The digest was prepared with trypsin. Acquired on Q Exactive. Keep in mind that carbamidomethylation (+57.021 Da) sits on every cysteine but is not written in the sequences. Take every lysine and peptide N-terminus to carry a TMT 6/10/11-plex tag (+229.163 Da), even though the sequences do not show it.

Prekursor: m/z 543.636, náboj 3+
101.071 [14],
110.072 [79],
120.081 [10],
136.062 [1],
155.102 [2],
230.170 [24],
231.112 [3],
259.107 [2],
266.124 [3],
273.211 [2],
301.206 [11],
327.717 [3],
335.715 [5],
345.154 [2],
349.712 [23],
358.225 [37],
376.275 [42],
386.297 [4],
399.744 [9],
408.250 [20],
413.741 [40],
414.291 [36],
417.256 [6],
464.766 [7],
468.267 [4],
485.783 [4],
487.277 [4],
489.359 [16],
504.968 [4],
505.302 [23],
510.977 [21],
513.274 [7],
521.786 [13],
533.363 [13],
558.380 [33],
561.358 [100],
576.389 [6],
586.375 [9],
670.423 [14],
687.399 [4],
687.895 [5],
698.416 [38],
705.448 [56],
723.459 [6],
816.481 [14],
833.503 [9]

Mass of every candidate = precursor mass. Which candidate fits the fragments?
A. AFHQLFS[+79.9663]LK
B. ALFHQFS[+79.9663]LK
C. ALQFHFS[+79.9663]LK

B, namely ALFHQFS[+79.9663]LK. How many b and y ions match? 5 for A, 9 for B and 6 for C.

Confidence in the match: near certain, 99%
Peak assignments: imm(Q) at 101.071; imm(H) at 110.072; imm(F) at 120.081; tag ion at 230.170; int HQ at 266.124; a1 at 273.211; b1 at 301.206; b4²⁺ at 349.712; y1 at 376.275; a2 at 386.297; b5²⁺ at 413.741; b2 at 414.291; y5-H3PO4²⁺ at 417.256; y6-H3PO4²⁺ at 485.783; b6²⁺ at 487.277; y2 at 489.359; precursor-H3PO4³⁺ at 510.977; b7-H3PO4²⁺ at 521.786; a3 at 533.363; y3-H3PO4 at 558.380; b3 at 561.358; a4 at 670.423; b4 at 698.416; y4-H3PO4 at 705.448; y5-H3PO4 at 833.503